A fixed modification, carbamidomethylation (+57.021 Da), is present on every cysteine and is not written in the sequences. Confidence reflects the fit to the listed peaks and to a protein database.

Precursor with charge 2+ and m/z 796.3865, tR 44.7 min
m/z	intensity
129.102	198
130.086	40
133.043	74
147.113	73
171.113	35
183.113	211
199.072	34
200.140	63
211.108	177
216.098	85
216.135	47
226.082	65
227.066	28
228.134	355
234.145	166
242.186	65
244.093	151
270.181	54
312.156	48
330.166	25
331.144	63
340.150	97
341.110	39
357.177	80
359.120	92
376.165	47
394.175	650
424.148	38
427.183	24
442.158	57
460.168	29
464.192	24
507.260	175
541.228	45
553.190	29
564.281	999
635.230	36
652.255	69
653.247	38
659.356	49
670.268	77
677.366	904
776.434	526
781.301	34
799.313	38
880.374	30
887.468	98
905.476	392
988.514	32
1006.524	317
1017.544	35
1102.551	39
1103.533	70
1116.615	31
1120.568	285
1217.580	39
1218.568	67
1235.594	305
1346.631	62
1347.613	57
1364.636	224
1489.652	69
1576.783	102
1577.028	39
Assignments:
m/z 129.102: y1-H2O+
m/z 130.086: y1-NH3+
m/z 133.043: imm. C(cam)
m/z 147.113: y1+
m/z 171.113: LG internal
m/z 200.140: a2+
m/z 211.108: b2-NH3+
m/z 216.098: NT internal
m/z 216.135: y2-H2O+
m/z 226.082: NE-H2O internal
m/z 228.134: b2+
m/z 234.145: y2+
m/z 244.093: NE internal
m/z 270.181: VLG internal
m/z 312.156: TEV-H2O internal
m/z 330.166: TEV internal
m/z 331.144: GLC internal
m/z 340.150: b3-NH3+
m/z 341.110: NED-H2O internal
m/z 357.177: b3+
m/z 359.120: NED internal
m/z 376.165: y3-H2O+
m/z 394.175: y3+
m/z 460.168: EDNT internal
m/z 507.260: y4+
m/z 564.281: y5+
m/z 659.356: y6-H2O+
m/z 670.268: b6-NH3+
m/z 677.366: y6+
m/z 776.434: y7+
m/z 799.313: b7-NH3+
m/z 887.468: y8-H2O+
m/z 905.476: y8+
m/z 988.514: y9-H2O+
m/z 1006.524: y9+
m/z 1102.551: y10-H2O+
m/z 1103.533: y10-NH3+
m/z 1120.568: y10+
m/z 1217.580: y11-H2O+
m/z 1218.568: y11-NH3+
m/z 1235.594: y11+
m/z 1346.631: y12-H2O+
m/z 1347.613: y12-NH3+
m/z 1364.636: y12+
First choice: LNEDNTEVLGLCSK
How sure: 0.99
Modifications: only the fixed ones
Formula: C65H110N18O26S
Monoisotopic mass: 1590.7559 Da
Bond coverage: 12 of 13
Precursor neutral mass: 1590.758 Da
Residues the ladder does not order: L1-N2

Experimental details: Sample origin: Schistosoma mansoni. Experimental condition: material: esophageal fragment; time: adult, 45 days after mouse infection. Digestion enzyme: trypsin.